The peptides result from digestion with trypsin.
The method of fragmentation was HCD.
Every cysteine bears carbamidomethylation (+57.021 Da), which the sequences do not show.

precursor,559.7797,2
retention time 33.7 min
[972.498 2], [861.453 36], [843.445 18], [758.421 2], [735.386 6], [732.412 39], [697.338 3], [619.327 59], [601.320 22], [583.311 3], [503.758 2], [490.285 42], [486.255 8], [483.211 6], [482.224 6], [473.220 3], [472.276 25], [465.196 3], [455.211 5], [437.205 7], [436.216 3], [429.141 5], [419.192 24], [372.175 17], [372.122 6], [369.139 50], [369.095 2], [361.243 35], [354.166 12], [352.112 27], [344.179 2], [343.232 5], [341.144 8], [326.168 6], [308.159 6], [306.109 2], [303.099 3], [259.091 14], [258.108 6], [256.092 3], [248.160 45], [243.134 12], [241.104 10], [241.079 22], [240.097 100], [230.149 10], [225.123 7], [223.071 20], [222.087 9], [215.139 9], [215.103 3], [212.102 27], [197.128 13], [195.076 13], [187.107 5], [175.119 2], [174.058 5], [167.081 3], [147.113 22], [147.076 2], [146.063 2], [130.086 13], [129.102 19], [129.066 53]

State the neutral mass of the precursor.
1117.545 Da, from (m/z − 1.00728) × 2.

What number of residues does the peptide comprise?
9 residues long.

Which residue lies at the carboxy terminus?
Lysine, symbol K.

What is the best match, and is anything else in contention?
EQELEQ[Deamidated]LTK (prob. 0.99)

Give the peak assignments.
129.10,y1-H2O
130.09,y1-NH3
147.11,y1
197.13,LT-H2O internal
215.14,LT internal
225.12,EL-H2O internal
230.15,y2-H2O
240.10,b2-H2O
241.08,b2-NH3
243.13,EL internal
248.16,y2
258.11,b2
259.09,EQ[Deamidated] internal
326.17,Q[Deamidated]LT-H2O internal
343.23,y3-H2O
344.18,Q[Deamidated]LT internal
354.17,ELE-H2O internal
361.24,y3
369.14,b3-H2O
372.18,ELE internal
472.28,y4-H2O
473.22,EQ[Deamidated]LT internal
482.22,b4-H2O
483.21,b4-NH3
486.26,y8-H2O++
490.29,y4
601.32,y5-H2O
619.33,y5
732.41,y6
843.45,y7-H2O
861.45,y7

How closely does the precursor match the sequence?
Referenced to the computed m/z of 559.7824, the error is -4.9 ppm.

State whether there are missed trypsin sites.
No site was missed.

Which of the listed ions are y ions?
y1, y2, y3, y4, y5, y6 and y7.